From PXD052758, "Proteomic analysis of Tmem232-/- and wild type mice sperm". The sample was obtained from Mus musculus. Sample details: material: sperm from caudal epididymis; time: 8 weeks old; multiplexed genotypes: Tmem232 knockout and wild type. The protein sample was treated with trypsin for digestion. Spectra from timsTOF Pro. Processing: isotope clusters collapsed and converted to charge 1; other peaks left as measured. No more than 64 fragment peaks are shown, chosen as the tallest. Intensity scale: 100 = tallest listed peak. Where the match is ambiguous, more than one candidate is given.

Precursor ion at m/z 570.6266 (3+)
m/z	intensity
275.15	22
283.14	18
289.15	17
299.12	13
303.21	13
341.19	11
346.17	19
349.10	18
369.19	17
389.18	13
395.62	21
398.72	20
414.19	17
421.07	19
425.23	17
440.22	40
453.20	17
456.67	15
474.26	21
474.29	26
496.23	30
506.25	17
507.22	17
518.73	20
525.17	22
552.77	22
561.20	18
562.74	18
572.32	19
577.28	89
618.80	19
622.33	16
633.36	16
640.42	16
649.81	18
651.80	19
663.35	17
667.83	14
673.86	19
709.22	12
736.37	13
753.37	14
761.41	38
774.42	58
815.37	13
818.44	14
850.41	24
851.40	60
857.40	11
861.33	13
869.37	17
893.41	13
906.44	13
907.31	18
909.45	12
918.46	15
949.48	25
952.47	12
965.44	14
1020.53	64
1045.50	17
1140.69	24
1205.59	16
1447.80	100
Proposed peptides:
1) (+26)-RGEAHLAVNDFDLAR	0.85
Modifications: an acetaldehyde adduct on the N-terminus; Calculated mass: 1708.8645 Da; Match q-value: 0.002; Source protein: Peptidyl-prolyl cis-trans isomerase FKBP4 (Fkbp4, P30416); Residues: 359-373; Taxon: Mus musculus; Observed mass: 1708.858 Da
Ion assignments: b_5++ at 289.15; b_3 at 369.19; b_4 at 440.22; y_4 at 474.26; b_5 at 577.28; b_11++ at 618.80; y_6 at 736.37; b_7 at 761.41; y_7 at 850.41; y_8 at 949.48; y_9 at 1020.53